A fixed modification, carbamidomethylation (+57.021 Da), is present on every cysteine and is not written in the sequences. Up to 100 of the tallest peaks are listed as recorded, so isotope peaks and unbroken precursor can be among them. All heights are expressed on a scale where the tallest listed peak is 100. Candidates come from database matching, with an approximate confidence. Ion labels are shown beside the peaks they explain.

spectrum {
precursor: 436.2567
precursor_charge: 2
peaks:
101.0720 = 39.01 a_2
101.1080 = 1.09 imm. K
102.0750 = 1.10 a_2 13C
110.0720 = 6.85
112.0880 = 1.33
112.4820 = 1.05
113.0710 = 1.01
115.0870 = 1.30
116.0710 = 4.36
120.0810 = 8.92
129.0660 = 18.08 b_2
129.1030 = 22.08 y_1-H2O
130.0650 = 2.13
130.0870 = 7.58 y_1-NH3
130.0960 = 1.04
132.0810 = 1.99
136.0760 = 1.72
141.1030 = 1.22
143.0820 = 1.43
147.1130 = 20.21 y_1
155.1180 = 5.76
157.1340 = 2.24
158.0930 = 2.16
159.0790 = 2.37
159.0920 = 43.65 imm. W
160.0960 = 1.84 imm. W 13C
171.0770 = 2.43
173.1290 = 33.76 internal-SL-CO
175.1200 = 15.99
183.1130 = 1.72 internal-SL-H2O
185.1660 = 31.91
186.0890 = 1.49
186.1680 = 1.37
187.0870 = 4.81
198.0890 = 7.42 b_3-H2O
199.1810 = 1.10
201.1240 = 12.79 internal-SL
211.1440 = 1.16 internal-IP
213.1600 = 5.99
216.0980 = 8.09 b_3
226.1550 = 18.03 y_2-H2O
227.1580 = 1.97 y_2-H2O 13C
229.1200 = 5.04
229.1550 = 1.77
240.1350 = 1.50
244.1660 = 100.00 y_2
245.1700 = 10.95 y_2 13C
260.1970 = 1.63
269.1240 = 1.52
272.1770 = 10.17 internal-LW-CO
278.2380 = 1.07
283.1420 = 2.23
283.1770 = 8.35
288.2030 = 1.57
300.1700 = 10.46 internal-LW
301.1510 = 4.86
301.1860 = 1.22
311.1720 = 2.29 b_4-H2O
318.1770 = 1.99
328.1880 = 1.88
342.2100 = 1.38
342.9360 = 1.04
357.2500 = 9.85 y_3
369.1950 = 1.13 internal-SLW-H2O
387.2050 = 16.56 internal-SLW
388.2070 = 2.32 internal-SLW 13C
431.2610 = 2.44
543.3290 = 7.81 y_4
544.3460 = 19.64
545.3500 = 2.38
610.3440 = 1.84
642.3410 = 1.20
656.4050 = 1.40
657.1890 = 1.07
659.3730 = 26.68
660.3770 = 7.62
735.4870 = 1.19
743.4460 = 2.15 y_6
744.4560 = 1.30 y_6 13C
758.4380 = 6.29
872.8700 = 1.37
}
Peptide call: GASLWIPK [0.99]
Modifications: none
Elemental formula: C42H66N10O10
Intensity explained: 65%
Source protein: Fatty acid synthase subunit alpha (cel-1, V5IMT9)
Location: 1139-1146
Organism: Neurospora crassa
Order not fixed by the main ion series: G1-A2

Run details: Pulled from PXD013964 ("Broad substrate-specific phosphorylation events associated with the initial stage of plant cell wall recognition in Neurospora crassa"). The analysed material came from Neurospora crassa. Sample details: strain: FGSC 2489; genotype: wild type; medium: Vogel's salts, pre-grown on 2% sucrose; treatment: cellobiose; dose: 0.5%; time: 2 minute. Cleaved with trypsin. Acquisition instrument: Q Exactive.